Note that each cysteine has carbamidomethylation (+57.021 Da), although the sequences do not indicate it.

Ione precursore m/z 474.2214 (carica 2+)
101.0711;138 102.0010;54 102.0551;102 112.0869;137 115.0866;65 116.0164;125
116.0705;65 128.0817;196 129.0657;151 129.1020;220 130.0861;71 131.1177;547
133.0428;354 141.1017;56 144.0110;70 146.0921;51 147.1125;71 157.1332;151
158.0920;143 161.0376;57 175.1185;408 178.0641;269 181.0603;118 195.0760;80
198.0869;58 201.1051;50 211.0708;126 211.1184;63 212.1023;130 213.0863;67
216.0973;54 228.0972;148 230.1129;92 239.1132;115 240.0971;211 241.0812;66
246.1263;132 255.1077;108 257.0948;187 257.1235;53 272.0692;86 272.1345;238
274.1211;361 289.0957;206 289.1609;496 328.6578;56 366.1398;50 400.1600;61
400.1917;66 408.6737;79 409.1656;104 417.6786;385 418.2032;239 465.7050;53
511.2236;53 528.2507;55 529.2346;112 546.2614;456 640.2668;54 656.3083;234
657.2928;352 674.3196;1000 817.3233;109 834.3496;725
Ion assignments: y1 (175.1185); y2 (289.1609); y3 (418.2032); y4 (546.2614); y5 (674.3196); y6 (834.3496); y6++ (417.6786); b2 (274.1211); y1-NH3 (158.0920); y2-NH3 (272.1345); y3-H2O (400.1917); y4-H2O (528.2507); y4-NH3 (529.2346); y5-H2O (656.3083); y5-NH3 (657.2928); y5-H2O++ (328.6578); y6-NH3 (817.3233); y6-H2O++ (408.6737); y6-NH3++ (409.1656); a2 (246.1263); prec-NH3++ (465.7050); int. QQ (257.1235); int. CQ (289.0957); imm Q (101.0711); imm E (102.0551); imm R-NH3 (112.0869); imm C(cam) (133.0428)
Interpretation: ICQQENR, confident, 99%
Modified residues: only the fixed ones; Theoretical neutral mass: 946.4291 Da; Explained intensity: 62%; Bond coverage: 6 of 6; Source protein: EGF-like domain containing protein (Bma-mup-4, A0A4E9F8X6); Residues: 1012-1018; Species: Brugia malayi; Measured neutral mass: 946.428 Da; Order taken from the database: none

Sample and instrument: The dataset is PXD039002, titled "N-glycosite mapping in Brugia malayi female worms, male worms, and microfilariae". Organism of origin: Brugia malayi. The sample: material: microfilariae; time: microfilariae; treatment: PNGase F deglycosylation in 18O water; extract: total tryptic peptides (no enrichment). Cleavage enzyme: trypsin. Run on Q Exactive, fragmented with HCD.